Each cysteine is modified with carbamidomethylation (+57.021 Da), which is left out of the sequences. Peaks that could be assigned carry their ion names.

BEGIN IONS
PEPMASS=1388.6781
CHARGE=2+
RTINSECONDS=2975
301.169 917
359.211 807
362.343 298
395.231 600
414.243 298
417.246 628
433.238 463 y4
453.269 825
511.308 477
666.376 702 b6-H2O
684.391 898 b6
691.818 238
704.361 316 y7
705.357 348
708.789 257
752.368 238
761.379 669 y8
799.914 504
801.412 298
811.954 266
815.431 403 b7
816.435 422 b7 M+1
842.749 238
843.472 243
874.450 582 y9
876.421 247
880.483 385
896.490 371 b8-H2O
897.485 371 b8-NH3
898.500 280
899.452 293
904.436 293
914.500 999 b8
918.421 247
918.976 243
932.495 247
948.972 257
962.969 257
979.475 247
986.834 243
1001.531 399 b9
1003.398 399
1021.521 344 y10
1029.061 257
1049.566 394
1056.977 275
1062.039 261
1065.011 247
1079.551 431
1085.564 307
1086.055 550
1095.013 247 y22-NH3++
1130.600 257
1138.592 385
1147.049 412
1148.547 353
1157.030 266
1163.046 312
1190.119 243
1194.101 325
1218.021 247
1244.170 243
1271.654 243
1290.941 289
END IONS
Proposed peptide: TILENIMVSYAGGDSFGFLGGDVNATK
Probability: 90%
Molecular formula: C123H190N30O41S | Calculated monoisotopic mass: 2775.3425 Da | Cleavages seen: 9 of 26

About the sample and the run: This sample is of Flavobacterium sp. F52 origin. Sample details: strain: DSM2064 (UW101); material: whole cells; medium: minimal A medium with xyloglucan. Cleaved with trypsin. Which instrument? Orbitrap Fusion.